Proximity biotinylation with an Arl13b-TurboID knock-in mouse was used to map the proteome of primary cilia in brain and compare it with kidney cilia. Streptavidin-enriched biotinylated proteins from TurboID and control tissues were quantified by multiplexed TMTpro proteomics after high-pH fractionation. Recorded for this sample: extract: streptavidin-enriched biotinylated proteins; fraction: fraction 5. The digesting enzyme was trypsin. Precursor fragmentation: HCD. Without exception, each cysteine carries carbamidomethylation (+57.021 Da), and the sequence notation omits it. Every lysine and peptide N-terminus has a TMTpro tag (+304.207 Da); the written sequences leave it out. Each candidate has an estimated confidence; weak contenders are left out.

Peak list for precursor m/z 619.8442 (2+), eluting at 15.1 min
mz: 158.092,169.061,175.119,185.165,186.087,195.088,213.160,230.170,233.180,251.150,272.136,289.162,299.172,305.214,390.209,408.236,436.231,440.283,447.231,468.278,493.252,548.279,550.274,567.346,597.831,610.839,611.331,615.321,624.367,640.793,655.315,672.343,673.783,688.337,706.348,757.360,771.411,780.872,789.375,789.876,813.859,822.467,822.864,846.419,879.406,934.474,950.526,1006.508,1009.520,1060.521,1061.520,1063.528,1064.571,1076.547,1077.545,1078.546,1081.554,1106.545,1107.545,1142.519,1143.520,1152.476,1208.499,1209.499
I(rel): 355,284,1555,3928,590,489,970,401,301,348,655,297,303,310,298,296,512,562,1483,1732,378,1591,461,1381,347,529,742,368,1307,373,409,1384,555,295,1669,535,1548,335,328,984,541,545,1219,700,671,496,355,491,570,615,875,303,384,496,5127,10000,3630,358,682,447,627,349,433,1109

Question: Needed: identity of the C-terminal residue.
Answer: Arginine (R).

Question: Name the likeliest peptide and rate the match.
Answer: YVGPTQNR [confident]

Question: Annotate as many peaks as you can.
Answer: y1-17 158.092, y1 175.119, y2-17 272.136, y2 289.162, cleaved tag 305.214, a1 440.283, b1 468.278, b2 567.346, parent-18^2 610.839, parent-17^2 611.331, y5 615.321, b3 624.367, y6-17 655.315, y6 672.343, y7 771.411, b5 822.467, b6 950.526, b7 1064.571

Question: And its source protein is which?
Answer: Amine oxidase [flavin-containing] B (Maob, Q8BW75), residues 60 to 67 (other genes whose proteins hold it: 1).

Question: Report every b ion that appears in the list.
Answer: b1, b2, b3, b5, b6 and b7.

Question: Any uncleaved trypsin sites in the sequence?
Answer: No site was missed.

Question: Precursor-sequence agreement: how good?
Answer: The mass error is -0.1 ppm, as the calculated m/z is 619.8443.